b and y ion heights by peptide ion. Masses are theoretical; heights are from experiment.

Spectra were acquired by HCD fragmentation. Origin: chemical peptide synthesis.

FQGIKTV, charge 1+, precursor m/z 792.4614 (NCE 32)
276.134	45	b2+
333.156	100	b3+
347.229	42	y3+
446.240	19	b4+
460.313	2	y4+
517.334	12	y5+
574.335	6	b5+
645.393	2	y6+
675.382	21	b6+

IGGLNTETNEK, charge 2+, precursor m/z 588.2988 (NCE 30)
147.113	7	y1+
171.113	31	b2+
228.134	55	b3+
276.155	5	y2+
341.218	9	b4+
390.198	10	y3+
418.193	5	y7++
455.261	5	b5+
491.246	24	y4+
503.246	3	y9++
531.757	3	y10++
620.289	26	y5+
721.336	40	y6+
835.379	84	y7+
948.463	10	y8+
1005.485	34	y9+
1062.506	100	y10+

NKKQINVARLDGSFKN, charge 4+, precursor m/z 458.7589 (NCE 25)
133.061	100	y1+
243.145	6	b2+
261.156	6	y2+
306.695	6	b5++
427.586	31	b11+++
475.604	12	b13+++
504.267	62	y9++
524.627	6	b14+++
530.630	50	y14+++
552.278	12	y5+
553.801	56	y10++
567.325	25	b15+++
573.328	62	y15+++
610.823	44	y11++
712.902	38	b13++
786.436	50	b14++

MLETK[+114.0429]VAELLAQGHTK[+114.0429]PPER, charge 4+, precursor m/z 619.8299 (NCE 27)
175.119	4	y1+
245.132	21	b2+
374.174	5	b3+
408.718	3	b6++
444.236	3	b7++
449.909	3	y11+++
498.267	25	y4+
508.758	6	b8++
518.270	10	y8++
554.297	7	y14+++
565.300	13	b9++
582.299	24	y9++
617.818	100	y10++
668.032	10	y16+++
674.360	78	y11++
701.715	20	y17+++
717.360	5	b5+
730.902	41	y12++
740.405	6	y5+
744.729	18	y18+++
782.424	25	y19+++
795.423	38	y13++
816.428	12	b6+
830.942	46	y14++
841.453	6	y6+
880.476	15	y15++
887.466	6	b7+
1016.508	17	b8+
1129.592	7	b9+

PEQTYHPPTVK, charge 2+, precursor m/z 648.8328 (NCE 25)
147.113	15	y1+
227.103	29	b2+
246.181	3	y2+
355.161	19	b3+
444.282	10	y4+
456.209	4	b4+
526.246	2	b9++
535.785	24	y9++
541.334	100	y5+
575.780	18	b10++
600.306	21	y10++
619.272	11	b5+
678.393	25	y6+
756.331	66	b6+
841.457	14	y7+
853.384	4	b7+
942.504	29	y8+
1051.484	4	b9+
1070.563	30	y9+
1150.553	11	b10+
1199.605	9	y10+

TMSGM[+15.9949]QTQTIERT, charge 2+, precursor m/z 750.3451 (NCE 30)
233.095	65	b2+
276.167	44	y2+
320.127	18	b3+
377.149	10	b4+
405.209	73	y3+
488.757	3	y8++
518.293	42	y4+
524.184	7	b5+
562.274	14	y9++
590.785	5	y10++
619.341	90	y5+
652.243	9	b6+
690.816	13	b12++
699.821	9	y12++
747.400	63	y6+
753.291	5	b7+
848.447	100	y7+
881.349	3	b8+
976.506	70	y8+
982.397	3	b9+
1123.541	15	y9+
1180.563	32	y10+
1267.595	83	y11+

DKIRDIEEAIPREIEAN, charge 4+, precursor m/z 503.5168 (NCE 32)
133.061	100	y1+
204.098	15	y2+
314.674	8	b5++
357.213	5	b3+
435.738	12	b7++
471.256	6	y8++
500.259	30	b8++
522.614	25	b13+++
535.777	73	b9++
560.309	14	b14+++
571.296	6	y10++
592.320	14	b10++
603.323	19	b15+++
628.341	8	b5+
640.846	3	b11++
718.896	4	b12++
741.425	5	b6+
783.418	33	b13++
828.421	8	y7+
839.960	21	b14++
870.468	8	b7+
904.481	80	b15++
941.505	3	y8+
999.511	9	b8+
1070.548	24	b9+
1183.632	5	b10+

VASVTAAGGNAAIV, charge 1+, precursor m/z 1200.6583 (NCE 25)
357.213	1	b4+
458.261	4	b5+
529.298	15	b6+
544.309	2	y6+
600.335	21	b7+
601.330	14	y7+
657.357	10	b8+
672.367	24	y8+
714.378	10	b9+
743.405	10	y9+
828.421	29	b10+
844.452	13	y10+
899.458	100	b11+
943.521	3	y11+
970.495	74	b12+
1030.553	5	y12+
1083.579	54	b13+